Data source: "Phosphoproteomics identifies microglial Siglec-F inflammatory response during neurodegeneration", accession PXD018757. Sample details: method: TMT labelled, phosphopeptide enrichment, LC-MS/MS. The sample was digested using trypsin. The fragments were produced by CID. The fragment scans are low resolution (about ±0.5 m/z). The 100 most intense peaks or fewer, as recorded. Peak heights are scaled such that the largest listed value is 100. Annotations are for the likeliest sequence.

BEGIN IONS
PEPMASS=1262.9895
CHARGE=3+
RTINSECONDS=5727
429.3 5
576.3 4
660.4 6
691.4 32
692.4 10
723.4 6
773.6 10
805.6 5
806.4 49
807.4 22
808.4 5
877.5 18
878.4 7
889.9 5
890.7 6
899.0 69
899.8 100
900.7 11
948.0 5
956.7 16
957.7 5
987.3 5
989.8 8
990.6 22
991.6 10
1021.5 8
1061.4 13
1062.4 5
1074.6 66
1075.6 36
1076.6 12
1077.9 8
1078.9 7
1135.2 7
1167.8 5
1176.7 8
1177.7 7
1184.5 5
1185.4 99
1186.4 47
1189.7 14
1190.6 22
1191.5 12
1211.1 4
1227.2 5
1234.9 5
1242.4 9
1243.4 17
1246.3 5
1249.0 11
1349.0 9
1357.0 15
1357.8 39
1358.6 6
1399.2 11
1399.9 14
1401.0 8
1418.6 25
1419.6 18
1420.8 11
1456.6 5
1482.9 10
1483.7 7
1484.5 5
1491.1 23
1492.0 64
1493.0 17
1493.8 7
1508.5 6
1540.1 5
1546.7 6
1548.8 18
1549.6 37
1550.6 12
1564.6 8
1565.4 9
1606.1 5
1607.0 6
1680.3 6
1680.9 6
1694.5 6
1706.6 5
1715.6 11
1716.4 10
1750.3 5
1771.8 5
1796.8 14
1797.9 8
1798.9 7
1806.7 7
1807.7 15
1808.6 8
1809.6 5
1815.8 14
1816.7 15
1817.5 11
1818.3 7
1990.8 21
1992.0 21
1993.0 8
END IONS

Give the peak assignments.
- 660.4: y5
- 773.6: y6 +I
- 1074.6: y9 +STL
- 1189.7: y10 +D
- 899.0: y13++ +SYK[TMT6plex]
- 956.7: y14++ +D
- 1185.4: y18++
- 1399.2: y22++
- 1491.1: y24++ +AI
- 1548.8: y25++ +D
- 1680.3: y27++ +FD
- 1715.6: y28++ +A
- 429.3: b2 +[TMT6plex]-QA
- 576.3: b3 +F
- 691.4: b4 +D
- 806.4: b5 +D
- 877.5: b6 +A
- 990.6: b7 +I
- 1190.6: b9 +AE
- 1418.6: b11 +LD
- 1357.0: b20++
- 1564.6: b24++
- 692.4: b4 iso1
- 807.4: b5 iso1
- 878.4: b6 iso1
- 991.6: b7 iso1
- 1075.6: y9 iso1
- 1191.5: b9 iso1
- 1419.6: b11 iso1

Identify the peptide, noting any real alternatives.
[TMT6plex]-QAFDDAIAELDTLNEDSYK[TMT6plex]DSTLIMQLLR 99%